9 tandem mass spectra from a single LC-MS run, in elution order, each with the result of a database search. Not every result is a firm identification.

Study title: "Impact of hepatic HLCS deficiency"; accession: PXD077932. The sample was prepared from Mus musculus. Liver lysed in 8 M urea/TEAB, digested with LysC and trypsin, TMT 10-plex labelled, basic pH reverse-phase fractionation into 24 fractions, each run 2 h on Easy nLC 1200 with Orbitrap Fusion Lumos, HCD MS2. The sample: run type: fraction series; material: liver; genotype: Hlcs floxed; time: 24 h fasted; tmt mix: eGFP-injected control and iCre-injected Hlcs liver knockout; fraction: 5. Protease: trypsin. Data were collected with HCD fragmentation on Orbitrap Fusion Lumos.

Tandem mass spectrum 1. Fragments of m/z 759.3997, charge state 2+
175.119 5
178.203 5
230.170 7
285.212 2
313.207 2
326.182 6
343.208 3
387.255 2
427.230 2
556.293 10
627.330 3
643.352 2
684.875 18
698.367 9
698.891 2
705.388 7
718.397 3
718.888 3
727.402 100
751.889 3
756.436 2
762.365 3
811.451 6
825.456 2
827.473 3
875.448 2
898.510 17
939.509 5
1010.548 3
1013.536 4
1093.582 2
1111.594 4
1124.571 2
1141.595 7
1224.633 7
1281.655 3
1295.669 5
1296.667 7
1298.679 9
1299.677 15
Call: (+229.16)-M(+15.99)QDAAIQATPAR - 99%
Intensity explained: 68%
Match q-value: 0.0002
Protein's organism: Mus musculus
Stretches of unproven order: Q7-T9, P10-A11
Annotation:
175.119 5 <y1>
178.203 5 <none>
230.170 7 <cleaved tag>
285.212 2 <none>
313.207 2 <none>
326.182 6 <y3-NH3>
343.208 3 <y3>
387.255 2 <none>
427.230 2 <y4-NH3>
556.293 10 <b3-CH4SO>
627.330 3 <b4-CH4SO>
643.352 2 <y6>
684.875 18 <none>
698.367 9 <b5-CH4SO>
698.891 2 <none>
705.388 7 <none>
718.397 3 <none>
718.888 3 <none>
727.402 100 <parent-CH4SO²⁺>
751.889 3 <none>
756.436 2 <y7>
762.365 3 <b5>
811.451 6 <b6-CH4SO>
825.456 2 <none>
827.473 3 <y8>
875.448 2 <b6>
898.510 17 <y9>
939.509 5 <b7-CH4SO>
1010.548 3 <b8-CH4SO>
1013.536 4 <y10>
1093.582 2 <none>
1111.594 4 <b9-CH4SO>
1124.571 2 <y11-NH3>
1141.595 7 <y11>
1224.633 7 <none>
1281.655 3 <none>
1295.669 5 <none>
1296.667 7 <none>
1298.679 9 <none>
1299.677 15 <none>

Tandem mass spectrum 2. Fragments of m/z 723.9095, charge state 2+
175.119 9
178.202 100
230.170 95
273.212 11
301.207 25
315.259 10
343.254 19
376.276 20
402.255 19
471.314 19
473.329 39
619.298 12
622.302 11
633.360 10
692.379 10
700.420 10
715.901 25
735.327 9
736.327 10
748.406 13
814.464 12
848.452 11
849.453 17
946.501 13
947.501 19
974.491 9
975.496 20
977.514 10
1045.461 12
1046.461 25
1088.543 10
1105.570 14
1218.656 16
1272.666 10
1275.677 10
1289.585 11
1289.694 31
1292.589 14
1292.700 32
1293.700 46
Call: (+229.16)-LQQTNC(+57.02)PK(+229.16) - 99%
Intensity explained: 33%
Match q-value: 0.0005
Protein's organism: Mus musculus
Stretches of unproven order: none
Annotation:
175.119 9 <none>
178.202 100 <none>
230.170 95 <cleaved tag>
273.212 11 <none>
301.207 25 <none>
315.259 10 <a1>
343.254 19 <b1>
376.276 20 <y1>
402.255 19 <none>
471.314 19 <b2>
473.329 39 <y2>
619.298 12 <none>
622.302 11 <none>
633.360 10 <y3>
692.379 10 <none>
700.420 10 <b4>
715.901 25 <none>
735.327 9 <none>
736.327 10 <none>
748.406 13 <none>
814.464 12 <b5>
848.452 11 <y5>
849.453 17 <none>
946.501 13 <a6>
947.501 19 <none>
974.491 9 <b6>
975.496 20 <none>
977.514 10 <none>
1045.461 12 <none>
1046.461 25 <none>
1088.543 10 <none>
1105.570 14 <none>
1218.656 16 <none>
1272.666 10 <none>
1275.677 10 <none>
1289.585 11 <none>
1289.694 31 <none>
1292.589 14 <none>
1292.700 32 <none>
1293.700 46 <none>

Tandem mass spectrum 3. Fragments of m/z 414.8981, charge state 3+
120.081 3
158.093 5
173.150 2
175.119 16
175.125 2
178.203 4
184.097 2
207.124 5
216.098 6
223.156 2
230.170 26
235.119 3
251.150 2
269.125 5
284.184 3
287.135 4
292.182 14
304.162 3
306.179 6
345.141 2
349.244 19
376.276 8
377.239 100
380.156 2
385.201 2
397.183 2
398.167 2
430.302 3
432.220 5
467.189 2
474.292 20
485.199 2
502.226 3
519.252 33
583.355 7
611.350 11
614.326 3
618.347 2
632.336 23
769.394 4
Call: (+229.16)-FPHLSQER - 99%
Intensity explained: 85%
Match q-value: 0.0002
Protein's organism: Mus musculus
Stretches of unproven order: none
Annotation:
120.081 3 <F immonium>
158.093 5 <y1-NH3>
173.150 2 <none>
175.119 16 <y1>
175.125 2 <none>
178.203 4 <none>
184.097 2 <none>
207.124 5 <int PH-CO>
216.098 6 <int SQ>
223.156 2 <int HL-CO>
230.170 26 <cleaved tag>
235.119 3 <int PH>
251.150 2 <int HL>
269.125 5 <none>
284.184 3 <none>
287.135 4 <y2-NH3>
292.182 14 <none>
304.162 3 <y2>
306.179 6 <b3²⁺>
345.141 2 <int SQE>
349.244 19 <a1>
376.276 8 <none>
377.239 100 <b1>
380.156 2 <none>
385.201 2 <y6²⁺>
397.183 2 <none>
398.167 2 <none>
430.302 3 <none>
432.220 5 <y3>
467.189 2 <none>
474.292 20 <b2>
485.199 2 <none>
502.226 3 <y4-NH3>
519.252 33 <y4>
583.355 7 <a3>
611.350 11 <b3>
614.326 3 <y5-H2O>
618.347 2 <none>
632.336 23 <y5>
769.394 4 <y6>

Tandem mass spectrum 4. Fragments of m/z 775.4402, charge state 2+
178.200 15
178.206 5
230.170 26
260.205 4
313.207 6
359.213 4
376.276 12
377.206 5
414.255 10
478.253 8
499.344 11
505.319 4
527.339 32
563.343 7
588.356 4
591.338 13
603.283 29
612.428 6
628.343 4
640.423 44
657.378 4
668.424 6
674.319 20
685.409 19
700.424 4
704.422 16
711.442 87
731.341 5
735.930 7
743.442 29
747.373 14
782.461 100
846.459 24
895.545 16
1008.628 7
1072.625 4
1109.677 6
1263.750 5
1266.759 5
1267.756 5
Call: (+229.16)-M(+15.99)TILPPM(+15.99)EK(+229.16) - 90%
Intensity explained: 61%
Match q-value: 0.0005
Protein's organism: Mus musculus
Stretches of unproven order: P5-M7
Annotation:
178.200 15 <none>
178.206 5 <none>
230.170 26 <cleaved tag>
260.205 4 <none>
313.207 6 <none>
359.213 4 <none>
376.276 12 <y1>
377.206 5 <b1>
414.255 10 <b2-CH4SO>
478.253 8 <b2>
499.344 11 <none>
505.319 4 <y2>
527.339 32 <b3-CH4SO>
563.343 7 <a3>
588.356 4 <y3-CH4SO>
591.338 13 <b3>
603.283 29 <none>
612.428 6 <none>
628.343 4 <none>
640.423 44 <b4-CH4SO>
657.378 4 <none>
668.424 6 <none>
674.319 20 <none>
685.409 19 <y4-CH4SO>
700.424 4 <none>
704.422 16 <b4>
711.442 87 <none>
731.341 5 <none>
735.930 7 <none>
743.442 29 <parent-CH4SO²⁺>
747.373 14 <none>
782.461 100 <y5-CH4SO>
846.459 24 <y5>
895.545 16 <y6-CH4SO>
1008.628 7 <y7-CH4SO>
1072.625 4 <y7>
1109.677 6 <y8-CH4SO>
1263.750 5 <none>
1266.759 5 <none>
1267.756 5 <none>

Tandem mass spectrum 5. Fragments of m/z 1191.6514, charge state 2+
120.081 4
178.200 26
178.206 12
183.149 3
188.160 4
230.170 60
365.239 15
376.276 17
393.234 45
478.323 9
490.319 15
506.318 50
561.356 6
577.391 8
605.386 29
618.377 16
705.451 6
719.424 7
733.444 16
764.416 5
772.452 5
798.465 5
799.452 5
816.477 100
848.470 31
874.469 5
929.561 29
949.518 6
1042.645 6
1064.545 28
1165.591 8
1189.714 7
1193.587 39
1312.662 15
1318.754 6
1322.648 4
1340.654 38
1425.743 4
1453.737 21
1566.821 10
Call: (+229.16)-YLVQDTDEFILPTGANK(+229.16) - 99%
Intensity explained: 92%
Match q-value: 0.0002
Protein's organism: Mus musculus
Stretches of unproven order: none
Annotation:
120.081 4 <F immonium>
178.200 26 <none>
178.206 12 <none>
183.149 3 <none>
188.160 4 <none>
230.170 60 <cleaved tag>
365.239 15 <a1>
376.276 17 <y1>
393.234 45 <b1>
478.323 9 <a2>
490.319 15 <y2>
506.318 50 <b2>
561.356 6 <y3>
577.391 8 <a3>
605.386 29 <b3>
618.377 16 <y4>
705.451 6 <a4>
719.424 7 <y5>
733.444 16 <b4>
764.416 5 <none>
772.452 5 <none>
798.465 5 <y6-H2O>
799.452 5 <y6-NH3>
816.477 100 <y6>
848.470 31 <b5>
874.469 5 <none>
929.561 29 <y7>
949.518 6 <b6>
1042.645 6 <y8>
1064.545 28 <b7>
1165.591 8 <a8>
1189.714 7 <y9>
1193.587 39 <b8>
1312.662 15 <a9>
1318.754 6 <y10>
1322.648 4 <b9-H2O>
1340.654 38 <b9>
1425.743 4 <a10>
1453.737 21 <b10>
1566.821 10 <b11>

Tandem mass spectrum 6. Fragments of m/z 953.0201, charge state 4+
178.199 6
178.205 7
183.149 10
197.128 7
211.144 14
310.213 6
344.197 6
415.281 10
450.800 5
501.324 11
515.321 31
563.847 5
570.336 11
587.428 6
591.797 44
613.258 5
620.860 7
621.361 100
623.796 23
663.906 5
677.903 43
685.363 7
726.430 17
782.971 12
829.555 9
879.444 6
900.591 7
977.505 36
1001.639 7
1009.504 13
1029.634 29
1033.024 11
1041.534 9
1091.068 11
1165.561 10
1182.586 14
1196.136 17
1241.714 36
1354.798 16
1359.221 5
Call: (+229.16)-K(+229.16)LEAEPDLPLVQPVFITVDPERDDVAAM(+15.99)AR - 90%
Intensity explained: 83%
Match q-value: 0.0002
Protein's organism: Mus musculus
Stretches of unproven order: L2-E3, V11-Q12, P13-D19, P20-R30
Annotation:
178.199 6 <none>
178.205 7 <none>
183.149 10 <int LP-CO>
197.128 7 <int PV>
211.144 14 <int LP>
310.213 6 <int PLV>
344.197 6 <int PVF>
415.281 10 <b3²⁺>
450.800 5 <b4²⁺>
501.324 11 <none>
515.321 31 <b5²⁺>
563.847 5 <b6²⁺>
570.336 11 <y6-CH4SO>
587.428 6 <b1>
591.797 44 <y11-CH4SO²⁺>
613.258 5 <int PERDD>
620.860 7 <none>
621.361 100 <b7²⁺>
623.796 23 <y11²⁺>
663.906 5 <none>
677.903 43 <b8²⁺>
685.363 7 <y7-CH4SO>
726.430 17 <b9²⁺>
782.971 12 <b10²⁺>
829.555 9 <b3>
879.444 6 <none>
900.591 7 <b4>
977.505 36 <y18-CH4SO²⁺>
1001.639 7 <a5>
1009.504 13 <y18²⁺>
1029.634 29 <b5>
1033.024 11 <none>
1041.534 9 <none>
1091.068 11 <none>
1165.561 10 <none>
1182.586 14 <y11-CH4SO>
1196.136 17 <none>
1241.714 36 <b7>
1354.798 16 <b8>
1359.221 5 <none>

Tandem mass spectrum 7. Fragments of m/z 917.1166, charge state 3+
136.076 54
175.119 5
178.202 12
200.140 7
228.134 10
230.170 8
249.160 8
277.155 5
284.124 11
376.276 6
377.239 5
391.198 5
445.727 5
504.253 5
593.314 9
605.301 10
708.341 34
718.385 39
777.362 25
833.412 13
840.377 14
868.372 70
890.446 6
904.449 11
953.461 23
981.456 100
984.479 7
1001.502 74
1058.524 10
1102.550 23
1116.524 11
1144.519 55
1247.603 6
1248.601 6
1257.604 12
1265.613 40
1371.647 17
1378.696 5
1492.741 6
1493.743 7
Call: (+229.16)-FSEDC(+57.02)LYLNIYTPADLTQNSR - 99%
Intensity explained: 92%
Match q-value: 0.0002
Protein's organism: Mus musculus
Stretches of unproven order: S2-E3, Q18-S20
Annotation:
136.076 54 <Y immonium>
175.119 5 <y1>
178.202 12 <none>
200.140 7 <int LN-CO>
228.134 10 <int LN>
230.170 8 <cleaved tag>
249.160 8 <int LY-CO>
277.155 5 <int LY>
284.124 11 <int PAD>
376.276 6 <none>
377.239 5 <b1>
391.198 5 <int YLN>
445.727 5 <none>
504.253 5 <y4>
593.314 9 <b3>
605.301 10 <y5>
708.341 34 <b4>
718.385 39 <y6>
777.362 25 <none>
833.412 13 <y7>
840.377 14 <a5>
868.372 70 <b5>
890.446 6 <none>
904.449 11 <y8>
953.461 23 <a6>
981.456 100 <b6>
984.479 7 <y9-NH3>
1001.502 74 <y9>
1058.524 10 <none>
1102.550 23 <y10>
1116.524 11 <a7>
1144.519 55 <b7>
1247.603 6 <y11-H2O>
1248.601 6 <y11-H2O+i>
1257.604 12 <b8>
1265.613 40 <y11>
1371.647 17 <b9>
1378.696 5 <y12>
1492.741 6 <y13>
1493.743 7 <y13+i>

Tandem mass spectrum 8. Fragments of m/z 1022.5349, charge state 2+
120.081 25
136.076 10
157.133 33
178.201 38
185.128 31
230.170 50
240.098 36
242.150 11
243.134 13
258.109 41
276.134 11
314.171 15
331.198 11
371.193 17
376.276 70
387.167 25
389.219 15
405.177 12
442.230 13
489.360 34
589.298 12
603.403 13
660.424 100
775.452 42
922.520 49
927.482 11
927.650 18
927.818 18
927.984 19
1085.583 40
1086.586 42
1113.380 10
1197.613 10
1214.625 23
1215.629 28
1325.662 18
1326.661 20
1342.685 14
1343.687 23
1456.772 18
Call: no reliable match

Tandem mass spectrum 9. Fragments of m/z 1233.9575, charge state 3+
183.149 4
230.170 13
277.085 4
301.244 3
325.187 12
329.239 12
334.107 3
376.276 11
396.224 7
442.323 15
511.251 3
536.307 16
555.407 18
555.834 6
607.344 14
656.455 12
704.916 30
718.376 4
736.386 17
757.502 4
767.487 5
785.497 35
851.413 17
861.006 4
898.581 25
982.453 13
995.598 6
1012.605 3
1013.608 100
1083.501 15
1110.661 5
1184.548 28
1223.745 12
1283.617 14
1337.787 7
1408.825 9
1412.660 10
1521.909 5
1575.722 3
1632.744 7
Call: (+229.16)-VIITEIDPINALQAAM(+15.99)EGYEVTTMDEAC(+57.02)K(+229.16) - 99%
Intensity explained: 91%
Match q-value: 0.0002
Stretches of unproven order: Q13-E17
Annotation:
183.149 4 <none>
230.170 13 <cleaved tag>
277.085 4 <int M(+15.99)E>
301.244 3 <a1>
325.187 12 <int PIN>
329.239 12 <b1>
334.107 3 <int M(+15.99)EG>
376.276 11 <y1>
396.224 7 <int PINA>
442.323 15 <b2>
511.251 3 <none>
536.307 16 <y2>
555.407 18 <b3>
555.834 6 <none>
607.344 14 <y3>
656.455 12 <b4>
704.916 30 <none>
718.376 4 <y4-H2O>
736.386 17 <y4>
757.502 4 <a5>
767.487 5 <b5-H2O>
785.497 35 <b5>
851.413 17 <y5>
861.006 4 <none>
898.581 25 <b6>
982.453 13 <y6>
995.598 6 <b7-H2O>
1012.605 3 <none>
1013.608 100 <b7>
1083.501 15 <y7>
1110.661 5 <b8>
1184.548 28 <y8>
1223.745 12 <b9>
1283.617 14 <y9>
1337.787 7 <b10>
1408.825 9 <b11>
1412.660 10 <y10>
1521.909 5 <b12>
1575.722 3 <y11>
1632.744 7 <y12>